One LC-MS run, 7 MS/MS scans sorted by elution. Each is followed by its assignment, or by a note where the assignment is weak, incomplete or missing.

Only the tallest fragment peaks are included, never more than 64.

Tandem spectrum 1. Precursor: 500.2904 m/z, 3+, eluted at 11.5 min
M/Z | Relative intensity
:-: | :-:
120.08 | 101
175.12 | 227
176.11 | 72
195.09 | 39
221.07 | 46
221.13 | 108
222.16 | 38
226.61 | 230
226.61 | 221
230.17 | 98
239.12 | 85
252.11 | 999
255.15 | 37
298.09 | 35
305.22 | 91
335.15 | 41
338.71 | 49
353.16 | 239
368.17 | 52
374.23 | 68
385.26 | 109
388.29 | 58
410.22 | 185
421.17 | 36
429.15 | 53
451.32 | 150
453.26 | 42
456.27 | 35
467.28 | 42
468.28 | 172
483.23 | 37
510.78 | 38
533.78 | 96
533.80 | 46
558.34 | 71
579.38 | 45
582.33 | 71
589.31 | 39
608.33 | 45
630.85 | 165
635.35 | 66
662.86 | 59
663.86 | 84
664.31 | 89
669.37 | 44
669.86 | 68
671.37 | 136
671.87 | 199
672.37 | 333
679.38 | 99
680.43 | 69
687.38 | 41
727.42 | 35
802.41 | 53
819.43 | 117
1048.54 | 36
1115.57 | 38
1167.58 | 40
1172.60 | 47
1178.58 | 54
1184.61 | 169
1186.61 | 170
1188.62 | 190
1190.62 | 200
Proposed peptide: [TMTpro]-RNEDTQK[TMTpro]
Match probability: 90%
Could also be: nothing close
Bond coverage: 3 of 6
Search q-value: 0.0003
Source protein: Biorientation of chromosomes in cell division protein 1-like 1 (Bod1l, E9Q6J5)
Identified fragments:
tag ion	305.22
b4++	410.22
y1	451.32
y6-H2O++	510.78
b2-NH3	558.34
y2	579.38
y3	680.43
b3-NH3	687.38
b4-NH3	802.41
b4	819.43
b6	1048.54

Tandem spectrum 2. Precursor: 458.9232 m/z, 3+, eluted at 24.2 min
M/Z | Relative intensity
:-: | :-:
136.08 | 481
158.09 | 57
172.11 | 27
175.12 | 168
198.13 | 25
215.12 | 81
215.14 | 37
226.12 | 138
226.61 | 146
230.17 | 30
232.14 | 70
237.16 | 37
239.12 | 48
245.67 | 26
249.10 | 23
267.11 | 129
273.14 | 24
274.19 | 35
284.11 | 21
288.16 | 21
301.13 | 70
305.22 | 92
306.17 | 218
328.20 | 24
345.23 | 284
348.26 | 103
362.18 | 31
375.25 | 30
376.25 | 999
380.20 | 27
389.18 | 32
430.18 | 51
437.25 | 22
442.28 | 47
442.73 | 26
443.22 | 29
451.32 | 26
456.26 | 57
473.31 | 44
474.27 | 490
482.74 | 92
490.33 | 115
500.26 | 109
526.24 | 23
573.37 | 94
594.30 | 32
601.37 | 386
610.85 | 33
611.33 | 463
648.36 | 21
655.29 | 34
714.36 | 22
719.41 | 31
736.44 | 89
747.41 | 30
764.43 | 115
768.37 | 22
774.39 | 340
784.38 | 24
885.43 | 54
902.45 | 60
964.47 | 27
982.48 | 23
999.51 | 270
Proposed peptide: [TMTpro]-APQYHEIGR
Match probability: 99%
Could also be: nothing close
Bond coverage: 8 of 8
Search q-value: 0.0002
Source protein: Sodium bicarbonate cotransporter 3 (Slc4a7, Q8BTY2)
Identified fragments:
Imm-Y	136.08
y1-NH3	158.09
y1	175.12
internal PQ-CO	198.13
y2-NH3	215.12
internal PQ	226.12
y2	232.14
internal HE-CO	239.12
internal HE-H2O	249.10
internal HE	267.11
internal YH-CO	273.14
internal YH	301.13
tag ion	305.22
y5++	306.17
y3-NH3	328.20
y3	345.23
a1	348.26
internal HEI-H2O	362.18
b1	376.25
internal HEI	380.20
internal PQY	389.18
internal YHE	430.18
y7-H2O++	442.73
y7-NH3++	443.22
y4-H2O	456.26
b2	473.31
y4	474.27
y8++	500.26
internal PQYH	526.24
a3	573.37
y5-NH3	594.30
b3	601.37
y5	611.33
internal PQYHE	655.29
a4	736.44
b4-NH3	747.41
b4	764.43
internal PQYHEI	768.37
y6	774.39
y7-NH3	885.43
y7	902.45
y8-NH3	982.48
y8	999.51

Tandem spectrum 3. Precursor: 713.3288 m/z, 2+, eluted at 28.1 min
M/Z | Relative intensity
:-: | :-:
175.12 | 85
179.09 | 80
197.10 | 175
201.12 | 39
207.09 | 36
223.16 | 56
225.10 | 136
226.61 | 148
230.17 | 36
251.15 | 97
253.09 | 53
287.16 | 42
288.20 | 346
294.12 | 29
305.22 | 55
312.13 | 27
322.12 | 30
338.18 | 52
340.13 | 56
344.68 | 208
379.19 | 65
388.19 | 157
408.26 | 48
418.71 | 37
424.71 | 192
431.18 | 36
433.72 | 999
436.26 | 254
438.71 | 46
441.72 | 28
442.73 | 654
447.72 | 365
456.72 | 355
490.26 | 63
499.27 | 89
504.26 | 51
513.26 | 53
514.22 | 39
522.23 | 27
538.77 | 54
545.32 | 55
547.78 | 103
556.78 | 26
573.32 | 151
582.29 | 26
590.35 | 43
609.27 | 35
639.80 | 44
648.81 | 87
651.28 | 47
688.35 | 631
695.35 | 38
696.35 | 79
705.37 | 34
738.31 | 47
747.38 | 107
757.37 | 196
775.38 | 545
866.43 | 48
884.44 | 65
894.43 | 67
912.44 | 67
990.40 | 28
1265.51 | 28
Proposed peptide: [TMTpro]-M[Oxidation]EGHEAM[Oxidation]ER
Match probability: 70%
Could also be: [TMTpro]-MEGH[Oxidation]EAM[Oxidation]ER (15%); other (15%)
The doubt is over which residue is modified.
Source protein: Transcriptional repressor p66-beta (Gatad2b, Q8VHR5)
Identified fragments, assuming the first:
y1	175.12
tag ion	305.22
b4-H2O++	379.19
b4++	388.19
y4	522.23
y5	651.28
a4	747.38
b4-H2O	757.37
b4	775.38

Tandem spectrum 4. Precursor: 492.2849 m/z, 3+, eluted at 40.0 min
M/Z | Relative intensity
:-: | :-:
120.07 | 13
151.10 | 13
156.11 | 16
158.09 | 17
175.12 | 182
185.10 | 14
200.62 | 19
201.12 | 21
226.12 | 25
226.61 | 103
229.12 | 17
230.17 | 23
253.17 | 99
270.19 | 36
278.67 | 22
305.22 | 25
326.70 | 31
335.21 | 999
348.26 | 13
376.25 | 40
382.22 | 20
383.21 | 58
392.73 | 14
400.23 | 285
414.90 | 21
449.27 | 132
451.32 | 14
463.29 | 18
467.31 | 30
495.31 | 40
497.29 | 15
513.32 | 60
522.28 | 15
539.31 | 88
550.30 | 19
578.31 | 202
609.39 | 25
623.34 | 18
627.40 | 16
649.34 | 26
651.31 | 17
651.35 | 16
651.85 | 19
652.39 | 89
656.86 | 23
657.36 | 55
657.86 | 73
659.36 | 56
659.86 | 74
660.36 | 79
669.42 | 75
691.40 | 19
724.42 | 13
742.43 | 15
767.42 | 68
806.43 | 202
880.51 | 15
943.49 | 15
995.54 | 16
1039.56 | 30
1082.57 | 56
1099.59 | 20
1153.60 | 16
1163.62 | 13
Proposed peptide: [TMTpro]-ASDLDIRPQR
Match probability: 99%
Could also be: nothing close
Bond coverage: 8 of 9
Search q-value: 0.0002
Source protein: Unconventional myosin-IXa (Myo9a, Q8C170)
Identified fragments:
y1-NH3	158.09
y1	175.12
y3++	200.62
internal DL-CO	201.12
internal PQ	226.12
internal DL	229.12
internal IR	270.19
y4++	278.67
tag ion	305.22
y5-NH3++	326.70
y5++	335.21
a1	348.26
b1	376.25
y3-H2O	382.22
y3-NH3	383.21
y6++	392.73
y3	400.23
y7++	449.27
b2	463.29
internal IRPQ	495.31
y4-NH3	539.31
y9++	550.30
b3	578.31
y5-NH3	652.39
y5	669.42
b4	691.40
y6-NH3	767.42
b5	806.43
y7-NH3	880.51
y8-NH3	995.54
y9-NH3	1082.57
y9	1099.59

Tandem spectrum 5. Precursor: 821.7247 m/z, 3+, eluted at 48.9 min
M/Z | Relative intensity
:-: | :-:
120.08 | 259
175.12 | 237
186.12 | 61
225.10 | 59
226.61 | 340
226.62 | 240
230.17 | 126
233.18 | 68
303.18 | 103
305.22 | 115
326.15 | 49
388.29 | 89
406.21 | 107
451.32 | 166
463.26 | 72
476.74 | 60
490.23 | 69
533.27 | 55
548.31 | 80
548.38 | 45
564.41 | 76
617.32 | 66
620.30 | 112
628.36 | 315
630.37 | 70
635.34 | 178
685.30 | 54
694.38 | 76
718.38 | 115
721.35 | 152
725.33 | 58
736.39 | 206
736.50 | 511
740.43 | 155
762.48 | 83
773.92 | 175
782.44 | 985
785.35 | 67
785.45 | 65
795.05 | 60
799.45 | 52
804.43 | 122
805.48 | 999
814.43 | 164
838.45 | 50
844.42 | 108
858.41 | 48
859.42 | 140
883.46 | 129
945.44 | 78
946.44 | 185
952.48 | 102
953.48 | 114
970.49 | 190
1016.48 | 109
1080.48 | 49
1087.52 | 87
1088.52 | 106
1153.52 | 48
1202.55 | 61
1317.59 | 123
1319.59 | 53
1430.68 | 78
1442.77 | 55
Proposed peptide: [TMTpro]-ENSTFSINDAASHTSTM[Oxidation]SSR
Match probability: 90%
Could also be: nothing close
Bond coverage: 8 of 19
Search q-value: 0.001
Source protein: Signal-induced proliferation-associated 1-like protein 1 (Sipa1l1, Q8C0T5)
Identified fragments:
Imm-F	120.08
y1	175.12
tag ion	305.22
y5-CH4SO	533.27
b2	548.31
b3-H2O	617.32
y6-CH4SO	620.30
b3	635.34
b4-H2O	718.38
y7-CH4SO	721.35
b4	736.39
y7	785.35
y8-CH4SO	858.41
b5	883.46
y9-CH4SO	945.44
b6-H2O	952.48
b6-H2O isotope	953.48
b6	970.49
y10-CH4SO	1016.48
y10	1080.48
y11-CH4SO	1087.52
y11-CH4SO isotope	1088.52
y12-CH4SO	1202.55

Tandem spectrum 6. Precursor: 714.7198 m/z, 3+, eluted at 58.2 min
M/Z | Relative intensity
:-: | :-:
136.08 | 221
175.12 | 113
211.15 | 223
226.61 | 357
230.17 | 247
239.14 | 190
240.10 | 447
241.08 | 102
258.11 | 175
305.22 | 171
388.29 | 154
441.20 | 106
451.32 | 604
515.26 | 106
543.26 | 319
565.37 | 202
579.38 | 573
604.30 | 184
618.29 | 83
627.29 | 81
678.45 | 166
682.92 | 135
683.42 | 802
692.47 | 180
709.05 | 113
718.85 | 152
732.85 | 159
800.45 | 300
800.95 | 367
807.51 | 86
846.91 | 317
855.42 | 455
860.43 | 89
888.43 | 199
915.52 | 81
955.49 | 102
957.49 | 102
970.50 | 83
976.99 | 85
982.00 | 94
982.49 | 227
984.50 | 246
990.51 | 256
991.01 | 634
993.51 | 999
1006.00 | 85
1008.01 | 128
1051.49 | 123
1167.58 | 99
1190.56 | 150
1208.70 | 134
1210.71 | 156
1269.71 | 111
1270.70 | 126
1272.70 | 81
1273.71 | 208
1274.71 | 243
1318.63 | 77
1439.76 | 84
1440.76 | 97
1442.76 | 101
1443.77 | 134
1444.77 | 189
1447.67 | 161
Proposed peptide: [Acetyl]-SQERPTFYRQELNK[TMTpro]
Match probability: 99%
Could also be: nothing close
Bond coverage: 8 of 13
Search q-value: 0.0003
Source protein: Mitogen-activated protein kinase 14 (Mapk14, P47811)
Identified fragments:
Imm-Y	136.08
b2-H2O	240.10
b2-NH3	241.08
b2	258.11
tag ion	305.22
y1	451.32
a4	515.26
b4	543.26
y2	565.37
b9++	604.30
y3	678.45
precursor-NH3+++	709.05
b11++	732.85
y10++	800.45
y10++ isotope	800.95
a7	860.43
b7	888.43
b8	1051.49
b9-NH3	1190.56
b10-NH3	1318.63
b11-NH3	1447.67

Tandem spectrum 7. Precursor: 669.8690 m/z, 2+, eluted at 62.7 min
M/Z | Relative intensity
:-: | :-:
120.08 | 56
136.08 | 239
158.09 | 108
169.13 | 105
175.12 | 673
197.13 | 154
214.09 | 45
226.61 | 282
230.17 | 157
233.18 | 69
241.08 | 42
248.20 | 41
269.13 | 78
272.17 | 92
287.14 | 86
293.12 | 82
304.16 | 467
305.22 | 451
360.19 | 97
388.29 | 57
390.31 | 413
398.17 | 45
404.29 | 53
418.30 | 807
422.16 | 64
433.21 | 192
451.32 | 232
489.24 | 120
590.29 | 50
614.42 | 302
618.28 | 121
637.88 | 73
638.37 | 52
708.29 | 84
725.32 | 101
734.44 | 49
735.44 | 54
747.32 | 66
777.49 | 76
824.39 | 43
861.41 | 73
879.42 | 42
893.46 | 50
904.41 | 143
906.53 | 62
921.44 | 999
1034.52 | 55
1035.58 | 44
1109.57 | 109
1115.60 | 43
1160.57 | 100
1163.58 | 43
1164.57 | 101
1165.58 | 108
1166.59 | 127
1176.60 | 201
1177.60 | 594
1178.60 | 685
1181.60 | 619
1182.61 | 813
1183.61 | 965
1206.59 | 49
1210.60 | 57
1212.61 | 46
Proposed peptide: [TMTpro]-IPVYEEER
Match probability: 99%
Could also be: nothing close
Bond coverage: 7 of 7
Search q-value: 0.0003
Source protein: Metal transporter CNNM3 (Cnnm3, Q32NY4)
Identified fragments:
Imm-Y	136.08
y1-NH3	158.09
y1	175.12
y2-NH3	287.14
y2	304.16
tag ion	305.22
internal PVY	360.19
a1	390.31
b1	418.30
internal YEE	422.16
y3	433.21
internal PVYE	489.24
b3	614.42
internal PVYEE	618.28
y5-NH3	708.29
y5	725.32
internal PVYEEE	747.32
b4	777.49
y6	824.39
y7-NH3	904.41
b5	906.53
y7	921.44
b6	1035.58

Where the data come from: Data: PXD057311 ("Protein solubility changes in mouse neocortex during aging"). The sample originates from Mus musculus. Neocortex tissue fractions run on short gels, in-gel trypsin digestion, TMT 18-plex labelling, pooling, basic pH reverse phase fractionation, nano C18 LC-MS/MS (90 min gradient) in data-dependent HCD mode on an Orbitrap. The sample: run type: fraction series; material: neocortex; fraction: basic pH fraction 54. Protease: trypsin. Fragmentation: HCD; instrument: Orbitrap Exploris 480.